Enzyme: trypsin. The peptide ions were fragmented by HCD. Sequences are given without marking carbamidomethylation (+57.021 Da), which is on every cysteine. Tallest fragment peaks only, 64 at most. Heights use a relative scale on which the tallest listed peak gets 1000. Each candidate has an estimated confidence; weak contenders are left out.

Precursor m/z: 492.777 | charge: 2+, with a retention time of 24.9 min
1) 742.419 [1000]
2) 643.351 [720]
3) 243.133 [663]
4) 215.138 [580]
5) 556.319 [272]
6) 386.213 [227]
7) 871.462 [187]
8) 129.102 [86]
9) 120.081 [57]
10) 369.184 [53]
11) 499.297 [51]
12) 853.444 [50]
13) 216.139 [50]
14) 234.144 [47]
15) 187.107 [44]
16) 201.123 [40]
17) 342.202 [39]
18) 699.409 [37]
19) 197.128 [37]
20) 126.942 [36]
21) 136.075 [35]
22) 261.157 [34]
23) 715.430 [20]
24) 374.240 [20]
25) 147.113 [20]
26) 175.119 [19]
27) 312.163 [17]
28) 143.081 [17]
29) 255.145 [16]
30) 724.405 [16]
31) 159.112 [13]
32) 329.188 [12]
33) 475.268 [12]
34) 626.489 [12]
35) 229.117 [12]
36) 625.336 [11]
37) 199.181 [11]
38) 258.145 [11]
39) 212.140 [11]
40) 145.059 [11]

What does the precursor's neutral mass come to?
That works out to 983.539 Da: (m/z − 1.00728) × 2.

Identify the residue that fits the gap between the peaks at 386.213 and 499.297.
Spacing 113.084 -> leucine or isoleucine (L/I), residue mass 113.084.

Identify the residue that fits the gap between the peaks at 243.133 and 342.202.
The observed gap, 99.069, agrees with the residue mass of valine (V), 99.068.

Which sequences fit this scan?
- LEVSGIGGPR, firm, 99%

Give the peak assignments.
| m/z | ion |
|---|---|
| 175.119 | y_1 |
| 386.213 | y_4 |
| 499.297 | y_5 |
| 556.319 | y_6 |
| 643.351 | y_7 |
| 742.419 | y_8 |
| 871.462 | y_9 |
| 243.133 | b_2 |
| 342.202 | b_3 |
| 255.145 | y_2-NH3 |
| 312.163 | y_3-NH3 |
| 369.184 | y_4-NH3 |
| 625.336 | y_7-H2O |
| 724.405 | y_8-H2O |
| 853.444 | y_9-H2O |
| 215.138 | a_2 |
| 145.059 | SG internal |
| 159.112 | VS-CO internal |
| 187.107 | VS internal |
| 201.123 | EV-CO internal |
| 229.117 | EV internal |
| 258.145 | SGI internal |

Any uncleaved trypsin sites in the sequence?
Zero.